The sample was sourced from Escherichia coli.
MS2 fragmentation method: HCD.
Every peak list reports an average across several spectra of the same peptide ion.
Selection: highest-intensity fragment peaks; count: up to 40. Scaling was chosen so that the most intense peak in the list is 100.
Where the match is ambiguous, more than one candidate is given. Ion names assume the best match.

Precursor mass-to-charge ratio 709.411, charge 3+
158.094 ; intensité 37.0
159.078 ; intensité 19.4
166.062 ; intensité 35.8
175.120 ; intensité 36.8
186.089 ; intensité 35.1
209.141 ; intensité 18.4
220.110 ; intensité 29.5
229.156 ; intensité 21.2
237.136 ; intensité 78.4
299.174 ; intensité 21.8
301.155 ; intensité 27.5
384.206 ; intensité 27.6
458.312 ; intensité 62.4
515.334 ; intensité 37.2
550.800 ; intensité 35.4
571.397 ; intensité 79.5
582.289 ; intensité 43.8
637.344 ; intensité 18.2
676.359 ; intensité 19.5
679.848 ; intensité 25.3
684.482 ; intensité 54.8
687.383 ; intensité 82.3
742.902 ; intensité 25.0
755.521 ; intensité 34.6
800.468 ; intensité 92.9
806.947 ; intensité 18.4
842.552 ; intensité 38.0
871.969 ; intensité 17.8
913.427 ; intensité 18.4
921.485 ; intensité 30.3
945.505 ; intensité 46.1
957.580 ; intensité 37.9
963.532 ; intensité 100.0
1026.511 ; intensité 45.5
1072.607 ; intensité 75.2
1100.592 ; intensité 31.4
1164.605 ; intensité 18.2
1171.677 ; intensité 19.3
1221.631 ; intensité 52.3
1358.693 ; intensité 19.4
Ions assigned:
* 175.120 = y1 +R
* 458.312 = y4 +GII
* 571.397 = y5 +I
* 684.482 = y6 +I
* 755.521 = y7 +A
* 842.552 = y8 +S
* 957.580 = y9 +D
* 1072.607 = y10 +D
* 1171.677 = y11 +V
* 186.089 = b2 +NA
* 299.174 = b3 +L
* 158.094 = a2
Best hit: NALKKGELTVDDSAIIGIIR, 0.99
Calculated monoisotopic mass: 2125.2107 Da
Taxon: Escherichia coli
Residues whose order the peaks leave open: N1-A2, K4-T9, G17-I19